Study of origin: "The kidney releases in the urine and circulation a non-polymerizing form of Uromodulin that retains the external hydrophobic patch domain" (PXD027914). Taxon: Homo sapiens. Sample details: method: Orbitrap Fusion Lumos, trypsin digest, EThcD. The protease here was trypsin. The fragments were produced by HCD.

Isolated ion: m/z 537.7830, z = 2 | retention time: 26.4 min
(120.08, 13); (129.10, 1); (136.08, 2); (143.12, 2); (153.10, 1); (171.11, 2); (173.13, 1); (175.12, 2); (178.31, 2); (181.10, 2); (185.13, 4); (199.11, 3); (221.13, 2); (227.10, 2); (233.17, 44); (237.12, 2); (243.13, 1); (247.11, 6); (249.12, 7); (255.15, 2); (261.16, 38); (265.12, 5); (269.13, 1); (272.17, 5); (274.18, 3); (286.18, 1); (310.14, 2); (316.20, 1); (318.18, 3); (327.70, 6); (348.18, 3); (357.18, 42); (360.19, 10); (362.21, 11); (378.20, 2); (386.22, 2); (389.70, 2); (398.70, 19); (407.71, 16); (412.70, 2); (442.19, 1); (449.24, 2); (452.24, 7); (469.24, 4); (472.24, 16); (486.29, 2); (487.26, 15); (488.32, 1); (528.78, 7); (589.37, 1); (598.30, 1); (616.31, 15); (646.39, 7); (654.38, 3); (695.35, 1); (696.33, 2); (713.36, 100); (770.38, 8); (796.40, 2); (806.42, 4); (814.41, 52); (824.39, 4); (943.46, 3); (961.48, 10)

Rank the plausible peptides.
IFTPETNPR
Certainty: 99%
Also possible: none

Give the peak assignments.
120.08 (immonium F) | 171.11 (internal TP-CO) | 175.12 (y1) | 181.10 (internal TP-H2O) | 199.11 (internal TP) | 221.13 (internal FT-CO) | 227.10 (internal PE) | 233.17 (a2) | 249.12 (internal FT) | 255.15 (y2-NH3) | 261.16 (b2) | 272.17 (y2) | 348.18 (y6-H2O++) | 357.18 (y6++) | 362.21 (b3) | 386.22 (y3) | 398.70 (y7-H2O++) | 407.71 (y7++) | 442.19 (internal PETN) | 472.24 (y8-H2O++) | 487.26 (y4) | 528.78 (precursor-H2O++) | 598.30 (y5-H2O) | 616.31 (y5) | 695.35 (y6-H2O) | 696.33 (y6-NH3) | 713.36 (y6) | 796.40 (y7-H2O) | 814.41 (y7) | 943.46 (y8-H2O) | 961.48 (y8)

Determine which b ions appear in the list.
b2 and b3.

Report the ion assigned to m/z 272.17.
m/z 272.17, ion y2, the last 2 residues (PR), charge 1+.

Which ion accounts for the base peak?
Ion: y6. m/z: 713.36. Corresponds to the last 6 residues (PETNPR), charge 1+.